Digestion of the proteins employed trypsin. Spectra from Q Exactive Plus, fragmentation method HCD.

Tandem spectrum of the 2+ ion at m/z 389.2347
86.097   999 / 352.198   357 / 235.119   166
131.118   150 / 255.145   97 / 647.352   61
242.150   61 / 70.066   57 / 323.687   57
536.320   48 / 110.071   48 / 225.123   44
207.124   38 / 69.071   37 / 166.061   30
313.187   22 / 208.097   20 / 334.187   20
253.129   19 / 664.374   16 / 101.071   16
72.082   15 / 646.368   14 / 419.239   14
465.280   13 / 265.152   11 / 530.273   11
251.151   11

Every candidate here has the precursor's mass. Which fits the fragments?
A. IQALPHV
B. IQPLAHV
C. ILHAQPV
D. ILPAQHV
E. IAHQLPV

Candidate A, IQALPHV.

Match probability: 0.99
Ion assignments:
ion	m/z
imm(P)	70.07
imm(V)	72.08
imm(L/I)	86.10
imm(Q)	101.07
imm(H)	110.07
internal PH-CO	207.12
b(2)-NH3	225.12
internal PH	235.12
b(2)	242.15
y(2)	255.15
b(3)	313.19
y(3)-H2O	334.19
y(3)	352.20
internal ALPH	419.24
y(4)	465.28
y(5)	536.32
y(6)-NH3	647.35
y(6)	664.37